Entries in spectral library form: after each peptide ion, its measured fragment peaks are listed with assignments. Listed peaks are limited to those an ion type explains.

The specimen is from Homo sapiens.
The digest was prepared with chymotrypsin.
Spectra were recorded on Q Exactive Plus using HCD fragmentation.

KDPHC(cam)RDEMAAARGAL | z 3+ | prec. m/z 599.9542
```
101.108	2 a1
102.055	3 imm E
110.071	13 imm H
129.112	2 imm R
132.102	4 y1
226.118	13 b2-H2O
227.102	4 b2-NH3
244.129	14 b2
486.563	8 y13^3+
487.294	3 y5
518.912	43 y14^3+
519.722	3 b8^2+
557.255	2 y15^3+
558.334	4 y6
593.952	2 precursor-H2O^3+
594.277	13 precursor-NH3^3+
629.371	5 y7
660.811	13 y12^2+
666.273	2 int PHC(cam)RD
729.335	13 y13^2+
760.407	4 y8
769.350	6 y14-NH3^2+
777.865	100 y14^2+
835.374	16 y15^2+
889.449	3 y9
```
Match probability: 0.99

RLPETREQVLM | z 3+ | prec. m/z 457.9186
```
102.055	4 imm E
104.053	20 imm M
129.111	2 a1
150.058	58 y1
253.167	2 b2-NH3
263.142	11 y2
270.193	4 b2
377.223	4 b6^2+
441.743	11 b7^2+
496.288	9 b4
497.259	4 b8-NH3^2+
505.772	100 b8^2+
546.789	2 b9-NH3^2+
555.307	88 b9^2+
611.849	42 b10^2+
736.405	2 b6-NH3
993.506	2 b8-NH3
```
Match probability: 0.99

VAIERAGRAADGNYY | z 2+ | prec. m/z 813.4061
```
136.076	9 imm Y
143.118	2 a2
171.113	3 b2
182.081	2 y1
284.196	1 b3
345.143	4 y2
427.254	2 b8^2+
498.293	2 b10^2+
547.292	1 b11-NH3^2+
555.805	100 b11^2+
569.343	2 b5
607.289	11 y11^2+
632.823	3 b13-NH3^2+
641.338	5 b13^2+
671.808	1 y12^2+
714.356	2 b14-NH3^2+
722.866	4 b14^2+
763.874	1 y14^2+
773.310	1 y7
804.397	8 precursor-H2O^2+
804.897	13 precursor-NH3^2+
836.470	2 b8-NH3
907.503	1 b9-NH3
978.547	3 b10-NH3
986.430	2 y9
1057.465	4 y10
1093.571	2 b11-NH3
1150.598	2 b12-NH3
1264.641	6 b13-NH3
1325.605	2 y12-NH3
```
Match probability: 0.99